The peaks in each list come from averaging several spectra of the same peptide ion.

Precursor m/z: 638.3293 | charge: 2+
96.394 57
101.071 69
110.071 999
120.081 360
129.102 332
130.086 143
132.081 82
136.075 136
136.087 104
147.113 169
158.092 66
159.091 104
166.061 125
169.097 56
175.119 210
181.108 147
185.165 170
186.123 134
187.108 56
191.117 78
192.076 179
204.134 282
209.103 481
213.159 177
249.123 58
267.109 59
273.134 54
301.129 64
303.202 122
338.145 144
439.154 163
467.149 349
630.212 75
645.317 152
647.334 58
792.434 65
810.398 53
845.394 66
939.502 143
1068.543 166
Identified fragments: 120.081 -> Imm-F, 158.092 -> y1-NH3, 175.119 -> y1, 185.165 -> a2, 213.159 -> b2, 645.317 -> y6, 845.394 -> y8
Best candidate: VLAFAEPAAC[Carbamidomethyl]AR - 0.90
Modifications: carbamidomethylation on C10; Monoisotopic mass: 1274.6441 Da; Explained intensity: 18%; Bond coverage: 4 of 11; Order not fixed by the main ion series: V1-L2, A3-F4, A5-E6, P7-A11

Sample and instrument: This sample is of Escherichia coli origin. Ion dissociation was performed by HCD.